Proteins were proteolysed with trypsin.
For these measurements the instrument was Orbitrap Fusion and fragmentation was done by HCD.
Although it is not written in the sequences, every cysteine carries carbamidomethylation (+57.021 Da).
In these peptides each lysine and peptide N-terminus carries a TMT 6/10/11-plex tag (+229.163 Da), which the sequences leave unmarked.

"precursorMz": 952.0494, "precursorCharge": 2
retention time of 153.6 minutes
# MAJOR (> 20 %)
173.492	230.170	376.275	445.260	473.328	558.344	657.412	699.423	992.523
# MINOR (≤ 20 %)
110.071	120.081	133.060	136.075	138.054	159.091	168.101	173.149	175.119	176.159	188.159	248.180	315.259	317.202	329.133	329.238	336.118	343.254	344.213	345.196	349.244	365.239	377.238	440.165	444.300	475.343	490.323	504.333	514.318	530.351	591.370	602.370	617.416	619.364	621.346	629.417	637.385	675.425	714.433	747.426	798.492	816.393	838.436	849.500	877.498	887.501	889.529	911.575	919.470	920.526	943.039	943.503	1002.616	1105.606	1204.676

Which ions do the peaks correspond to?
376.275 -> y1 +K | 473.328 -> y2 +P | 602.370 -> y3 +E | 699.423 -> y4 +P | 798.492 -> y5 +V | 911.575 -> y6 +L | 344.213 -> b1 +N | 445.260 -> b2 +T | 558.344 -> b3 +L | 657.412 -> b4 +V | 714.433 -> b5 +G | 877.498 -> b6 +Y | 992.523 -> b7 +D | 1105.606 -> b8 +L | 1204.676 -> b9 +V | 530.351 -> a3 | 629.417 -> a4 | 849.500 -> a6 | 943.039 -> precursor-H2O++ | 336.118 -> internal GYD | 136.075 -> imm Y | 230.170 -> intact tag

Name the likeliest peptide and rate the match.
NTLVGYDLVPEPK (near certain)

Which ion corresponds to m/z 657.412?
The signal at m/z 657.412 is annotated b4: the first 4 residues (NTLV), charge 1+.

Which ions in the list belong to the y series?
y1, y2, y3, y4, y5 and y6.

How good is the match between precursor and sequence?
m/z calculated: 952.0507. Resulting error: -1.3 ppm.